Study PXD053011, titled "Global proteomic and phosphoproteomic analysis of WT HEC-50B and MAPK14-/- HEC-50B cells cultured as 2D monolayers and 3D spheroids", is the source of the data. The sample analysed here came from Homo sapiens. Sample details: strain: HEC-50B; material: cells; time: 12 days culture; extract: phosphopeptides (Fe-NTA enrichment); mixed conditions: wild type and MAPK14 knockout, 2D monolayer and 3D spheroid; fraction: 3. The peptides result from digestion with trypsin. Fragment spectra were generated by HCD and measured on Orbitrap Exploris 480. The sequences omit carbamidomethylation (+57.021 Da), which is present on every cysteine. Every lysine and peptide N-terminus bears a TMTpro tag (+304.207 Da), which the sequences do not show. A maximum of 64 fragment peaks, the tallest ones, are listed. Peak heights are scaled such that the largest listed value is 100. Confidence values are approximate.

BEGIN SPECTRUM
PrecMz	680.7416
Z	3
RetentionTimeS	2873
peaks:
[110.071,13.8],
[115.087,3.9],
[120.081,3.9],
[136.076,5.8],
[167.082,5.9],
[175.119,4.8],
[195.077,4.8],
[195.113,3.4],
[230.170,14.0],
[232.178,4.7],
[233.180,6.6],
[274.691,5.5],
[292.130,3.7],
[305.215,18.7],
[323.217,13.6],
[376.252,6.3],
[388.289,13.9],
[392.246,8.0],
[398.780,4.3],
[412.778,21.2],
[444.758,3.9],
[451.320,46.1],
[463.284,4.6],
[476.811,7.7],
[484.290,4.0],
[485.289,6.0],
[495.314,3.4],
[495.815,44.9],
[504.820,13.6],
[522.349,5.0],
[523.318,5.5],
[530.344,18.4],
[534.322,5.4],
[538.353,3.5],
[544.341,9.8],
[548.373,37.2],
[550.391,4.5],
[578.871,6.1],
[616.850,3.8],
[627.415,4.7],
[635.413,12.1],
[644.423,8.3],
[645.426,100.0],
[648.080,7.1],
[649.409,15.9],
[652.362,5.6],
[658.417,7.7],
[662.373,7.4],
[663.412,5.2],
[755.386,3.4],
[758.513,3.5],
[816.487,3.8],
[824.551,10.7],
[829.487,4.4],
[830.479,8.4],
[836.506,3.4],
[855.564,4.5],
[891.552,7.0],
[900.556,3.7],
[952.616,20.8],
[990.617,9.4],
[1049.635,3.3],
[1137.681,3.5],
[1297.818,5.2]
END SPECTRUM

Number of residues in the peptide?
A total of 10 residues.

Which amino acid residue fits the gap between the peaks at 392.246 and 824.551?
The residue matching the gap of 432.305 is lysine (K) with a TMTpro tag, residue mass 432.302.

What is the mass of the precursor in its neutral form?
Multiplying (m/z − 1.00728) by 3 gives a neutral mass of 2039.203 Da.

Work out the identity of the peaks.
451.320 → y1 +K
548.373 → y2 +P
274.691 → y2^2
645.426 → y3 +P
323.217 → y3^2
758.513 → y4 +L
855.564 → y5 +P
952.616 → y6 +P
476.811 → y6^2
392.246 → b1 +S
824.551 → b2 +K
412.778 → b2^2
627.415 → y3-H2O
990.617 → b4-H3PO4
495.815 → b4-H3PO4^2
544.341 → b5-H3PO4^2
1297.818 → b7-H3PO4
649.409 → b7-H3PO4^2
648.080 → precursor-H3PO4^3
195.113 → internal-PP
305.215 → intact tag

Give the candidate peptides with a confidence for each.
SKPS[Phospho]PPLPPK
Estimated probability: 0.99

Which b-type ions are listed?
b1 and b2.

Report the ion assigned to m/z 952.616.
mz=952.616; ion=y6; description=the last 6 residues (PPLPPK), charge 1+

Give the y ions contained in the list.
y1, y2, y3, y4, y5 and y6.